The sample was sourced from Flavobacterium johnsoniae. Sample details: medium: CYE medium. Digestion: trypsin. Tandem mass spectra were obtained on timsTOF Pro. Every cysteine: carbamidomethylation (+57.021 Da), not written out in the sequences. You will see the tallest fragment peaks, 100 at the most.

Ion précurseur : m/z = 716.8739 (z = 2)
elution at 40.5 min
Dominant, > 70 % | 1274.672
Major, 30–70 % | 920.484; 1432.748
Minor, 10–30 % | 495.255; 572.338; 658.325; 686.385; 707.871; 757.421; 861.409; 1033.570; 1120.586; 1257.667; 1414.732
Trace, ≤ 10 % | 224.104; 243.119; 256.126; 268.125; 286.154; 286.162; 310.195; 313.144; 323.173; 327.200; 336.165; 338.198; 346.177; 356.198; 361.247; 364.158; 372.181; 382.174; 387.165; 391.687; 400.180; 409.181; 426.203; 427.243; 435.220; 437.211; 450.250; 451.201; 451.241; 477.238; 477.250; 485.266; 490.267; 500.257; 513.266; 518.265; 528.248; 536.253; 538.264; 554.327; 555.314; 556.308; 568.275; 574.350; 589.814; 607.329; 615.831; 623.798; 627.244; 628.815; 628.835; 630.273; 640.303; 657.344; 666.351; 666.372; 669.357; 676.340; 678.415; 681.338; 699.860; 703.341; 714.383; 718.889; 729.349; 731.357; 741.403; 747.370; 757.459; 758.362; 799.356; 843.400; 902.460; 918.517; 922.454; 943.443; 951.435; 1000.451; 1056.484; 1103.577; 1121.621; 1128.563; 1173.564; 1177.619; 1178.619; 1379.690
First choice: TGPGSIYANPNTLK
Reliability: 0.99
Formula: C63H101N17O21
Monoisotopic mass: 1431.7358 Da
Precursor error: -1.8 ppm
Bonds covered: 11 of 13
Species: Flavobacterium johnsoniae
Observed mass: 1431.733 Da
Order not fixed by the main ion series: P10-N11, L13-K14
Ions assigned:
| m/z | ion |
|---|---|
| 1274.67 | y12 |
| 1432.75 | prec |
| 920.48 | y8 |
| 1033.57 | y9 |
| 572.34 | y5 |
| 686.39 | y6 |
| 757.42 | y7 |
| 1120.59 | y10 |
| 707.87 | prec-H2O(2+) |
| 658.33 | b7-H2O |
| 1257.67 | y12-NH3 |
| 861.41 | b9 |
| 495.26 | b6-H2O |
| 628.84 | y12-H2O(2+) |
| 513.27 | b6 |
| 666.35 | y13(2+) |
| 1178.62 | y11 isotope |
| 669.36 | y6-NH3 |
| 843.40 | b9-H2O |
| 361.25 | y3 |
| 1177.62 | y11 |
| 729.35 | b8-H2O |
| 676.34 | b7 |
| 400.18 | b5 |
| 382.17 | b5-H2O |
| 902.46 | y8-H2O |
| 747.37 | b8 |
| 256.13 | b3 |
| 555.31 | y5-NH3 |
| 554.33 | y5-H2O |
| 1103.58 | y10-NH3 |
| 435.22 | int(SIYA) |
| 657.34 | y13-H2O(2+) |
| 1173.56 | b12 |